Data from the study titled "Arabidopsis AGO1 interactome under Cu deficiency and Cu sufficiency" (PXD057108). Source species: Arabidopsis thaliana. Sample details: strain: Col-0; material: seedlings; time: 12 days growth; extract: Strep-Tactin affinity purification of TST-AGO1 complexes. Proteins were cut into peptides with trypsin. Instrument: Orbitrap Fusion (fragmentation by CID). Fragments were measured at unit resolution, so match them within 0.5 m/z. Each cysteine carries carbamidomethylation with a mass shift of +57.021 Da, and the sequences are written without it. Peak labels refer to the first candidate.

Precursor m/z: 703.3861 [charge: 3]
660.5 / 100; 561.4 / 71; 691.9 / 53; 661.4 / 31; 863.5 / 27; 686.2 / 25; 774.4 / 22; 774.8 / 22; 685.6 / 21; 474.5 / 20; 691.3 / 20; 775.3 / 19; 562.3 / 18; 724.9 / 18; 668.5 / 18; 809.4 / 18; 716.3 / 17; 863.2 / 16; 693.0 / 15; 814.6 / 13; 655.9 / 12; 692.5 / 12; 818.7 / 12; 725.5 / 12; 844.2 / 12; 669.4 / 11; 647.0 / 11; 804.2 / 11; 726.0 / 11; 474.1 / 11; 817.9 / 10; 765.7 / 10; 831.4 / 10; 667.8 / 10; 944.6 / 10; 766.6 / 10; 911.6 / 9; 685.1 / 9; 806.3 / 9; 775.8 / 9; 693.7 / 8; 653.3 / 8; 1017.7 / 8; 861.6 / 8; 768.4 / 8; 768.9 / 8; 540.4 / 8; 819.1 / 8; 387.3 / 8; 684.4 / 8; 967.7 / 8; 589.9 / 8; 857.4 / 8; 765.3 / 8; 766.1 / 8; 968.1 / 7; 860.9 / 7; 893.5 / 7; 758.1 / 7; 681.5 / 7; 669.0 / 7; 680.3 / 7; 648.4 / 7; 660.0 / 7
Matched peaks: y3 +VIR (387.3); y4 +S (474.5); y5 +S (561.4); y6 +V (660.5); y9 +NGL (944.6); y12++ +GFF (648.4); b6 (684.4); b9 +EGF (1017.7); b12++ +FNG (668.5); b13++ +L (724.9); b14++ +V (774.4); b15++ +S (817.9); b16++ +S (861.6); b18++ +VI (967.7); y5 isotope (562.3); y6 isotope (661.4)
ID: EILKAEEGFFNGLVSSVIR (prob. 99%)
PTMs: none
Calculated mass: 2107.1314 Da
Backbone bonds with an ion: 10 of 18
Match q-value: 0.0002
Stretches of unproven order: E1-E6, G8-F9, N11-G12, V17-I18